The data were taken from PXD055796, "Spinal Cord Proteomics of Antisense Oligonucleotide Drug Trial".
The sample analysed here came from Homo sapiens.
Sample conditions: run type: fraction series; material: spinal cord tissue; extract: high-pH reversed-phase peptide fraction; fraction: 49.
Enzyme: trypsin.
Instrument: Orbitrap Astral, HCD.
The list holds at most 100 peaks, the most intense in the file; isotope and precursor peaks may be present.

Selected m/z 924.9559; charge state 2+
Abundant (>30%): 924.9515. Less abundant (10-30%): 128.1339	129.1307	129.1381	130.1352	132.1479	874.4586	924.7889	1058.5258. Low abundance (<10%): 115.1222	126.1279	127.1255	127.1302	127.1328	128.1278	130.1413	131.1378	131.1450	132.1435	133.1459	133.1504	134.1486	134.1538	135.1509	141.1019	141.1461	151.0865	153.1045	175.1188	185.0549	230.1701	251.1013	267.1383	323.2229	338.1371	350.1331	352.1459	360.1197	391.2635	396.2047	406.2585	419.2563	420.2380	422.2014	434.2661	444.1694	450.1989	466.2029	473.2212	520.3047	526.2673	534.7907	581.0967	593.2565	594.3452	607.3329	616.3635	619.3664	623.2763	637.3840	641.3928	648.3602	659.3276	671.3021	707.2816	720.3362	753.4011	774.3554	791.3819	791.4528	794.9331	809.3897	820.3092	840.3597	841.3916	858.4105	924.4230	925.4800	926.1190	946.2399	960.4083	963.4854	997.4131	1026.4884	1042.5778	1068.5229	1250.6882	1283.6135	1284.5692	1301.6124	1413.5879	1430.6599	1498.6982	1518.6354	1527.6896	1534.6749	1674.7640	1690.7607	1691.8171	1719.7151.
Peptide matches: {"[+304.2071]-NEQDAYAINSYTR": "high, 99%"}
Modified residues: a TMTpro tag on the N-terminus
Chemical formula: C73[13C]7H122N20[15N]2O28
Theoretical neutral mass: 1847.8974 Da
Mass error: -0.1 ppm
Matched intensity: 68%
Bonds covered: 6 of 12
Protein match: Acetyl-CoA acetyltransferase, mitochondrial (ACAT1, P24752)
Protein positions: 209-221
Neutral mass: 1847.897 Da
Residues the ladder does not order: Q3-D4, A5-A7, I8-N9, S10-T12
Peak labels: [(126.1279, "reporter"), (127.1255, "reporter"), (127.1302, "reporter"), (127.1328, "reporter"), (128.1278, "reporter"), (128.1339, "reporter"), (129.1307, "reporter"), (129.1381, "reporter"), (130.1352, "reporter"), (130.1413, "reporter"), (131.1378, "reporter"), (131.1450, "reporter"), (132.1435, "reporter"), (132.1479, "reporter"), (133.1459, "reporter"), (133.1504, "reporter"), (134.1486, "reporter"), (134.1538, "reporter"), (135.1509, "reporter"), (175.1188, "y1"), (350.1331, "internal DAY"), (391.2635, "a1"), (419.2563, "b1"), (422.2014, "y3-NH3"), (444.1694, "internal EQDA"), (520.3047, "a2"), (526.2673, "y4"), (623.2763, "y5-NH3"), (648.3602, "a3"), (659.3276, "b3-NH3"), (753.4011, "y6"), (774.3554, "b4-NH3"), (791.3819, "b4"), (924.9515, "p²⁺"), (1058.5258, "y9"), (1283.6135, "y11-H2O"), (1284.5692, "y11-NH3"), (1301.6124, "y11"), (1430.6599, "y12"), (1674.7640, "b12")]